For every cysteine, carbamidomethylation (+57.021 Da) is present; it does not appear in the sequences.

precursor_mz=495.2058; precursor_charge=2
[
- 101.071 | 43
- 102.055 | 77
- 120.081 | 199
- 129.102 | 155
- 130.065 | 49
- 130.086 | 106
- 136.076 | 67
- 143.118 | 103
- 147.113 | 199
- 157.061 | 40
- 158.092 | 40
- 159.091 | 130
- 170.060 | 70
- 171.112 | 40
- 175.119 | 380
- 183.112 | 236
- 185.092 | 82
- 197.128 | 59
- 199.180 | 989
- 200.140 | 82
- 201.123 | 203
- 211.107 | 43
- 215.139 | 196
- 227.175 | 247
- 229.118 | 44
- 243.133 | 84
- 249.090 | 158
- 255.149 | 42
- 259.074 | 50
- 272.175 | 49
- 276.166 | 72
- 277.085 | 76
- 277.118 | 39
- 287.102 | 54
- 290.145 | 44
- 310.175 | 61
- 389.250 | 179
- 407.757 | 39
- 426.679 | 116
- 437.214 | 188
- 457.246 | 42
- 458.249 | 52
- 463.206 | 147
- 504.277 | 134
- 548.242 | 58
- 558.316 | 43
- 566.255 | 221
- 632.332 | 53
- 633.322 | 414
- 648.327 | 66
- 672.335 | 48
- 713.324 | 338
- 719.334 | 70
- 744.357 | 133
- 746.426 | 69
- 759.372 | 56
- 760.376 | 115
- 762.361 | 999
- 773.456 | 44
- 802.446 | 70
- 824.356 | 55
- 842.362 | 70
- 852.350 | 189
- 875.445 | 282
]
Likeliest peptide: M(+15.99)EFEFDR - confident
Formula: C43H60N10O15S | Calculated mass: 988.3960 Da | Error: +1.0 ppm | Matched intensity: 24% | Cleavages seen: 6 of 6 | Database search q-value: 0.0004 | Residues whose order the peaks leave open: none
Peak labels:
[
- 101.071 | 43 = ?
- 102.055 | 77 = Imm-E
- 120.081 | 199 = Imm-F
- 129.102 | 155 = ?
- 130.065 | 49 = ?
- 130.086 | 106 = ?
- 136.076 | 67 = ?
- 143.118 | 103 = ?
- 147.113 | 199 = ?
- 157.061 | 40 = ?
- 158.092 | 40 = y1-NH3
- 159.091 | 130 = ?
- 170.060 | 70 = ?
- 171.112 | 40 = ?
- 175.119 | 380 = y1
- 183.112 | 236 = ?
- 185.092 | 82 = ?
- 197.128 | 59 = ?
- 199.180 | 989 = ?
- 200.140 | 82 = ?
- 201.123 | 203 = ?
- 211.107 | 43 = ?
- 215.139 | 196 = ?
- 227.175 | 247 = ?
- 229.118 | 44 = ?
- 243.133 | 84 = ?
- 249.090 | 158 = a2
- 255.149 | 42 = ?
- 259.074 | 50 = b2-H2O
- 272.175 | 49 = ?
- 276.166 | 72 = ?
- 277.085 | 76 = b2
- 277.118 | 39 = ?
- 287.102 | 54 = ?
- 290.145 | 44 = y2
- 310.175 | 61 = ?
- 389.250 | 179 = ?
- 407.757 | 39 = ?
- 426.679 | 116 = ?
- 437.214 | 188 = y3
- 457.246 | 42 = ?
- 458.249 | 52 = ?
- 463.206 | 147 = precursor-CH4SO++
- 504.277 | 134 = ?
- 548.242 | 58 = y4-H2O
- 558.316 | 43 = ?
- 566.255 | 221 = y4
- 632.332 | 53 = ?
- 633.322 | 414 = ?
- 648.327 | 66 = ?
- 672.335 | 48 = ?
- 713.324 | 338 = y5
- 719.334 | 70 = ?
- 744.357 | 133 = ?
- 746.426 | 69 = ?
- 759.372 | 56 = ?
- 760.376 | 115 = ?
- 762.361 | 999 = ?
- 773.456 | 44 = ?
- 802.446 | 70 = ?
- 824.356 | 55 = y6-H2O
- 842.362 | 70 = y6
- 852.350 | 189 = ?
- 875.445 | 282 = ?
]

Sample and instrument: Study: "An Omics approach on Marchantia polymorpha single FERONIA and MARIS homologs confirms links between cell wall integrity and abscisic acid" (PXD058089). Sample from Marchantia polymorpha. The sample: run type: fraction series; material: thallus with rhizoids; pooled conditions: Tak-1, Tak-2, Mpfer-1, Mpmri-1; extract: strong cation exchange fractionation; fraction: SCX fraction 5. The proteins were cleaved with trypsin. For these measurements the instrument was Q Exactive Plus and fragmentation was done by HCD.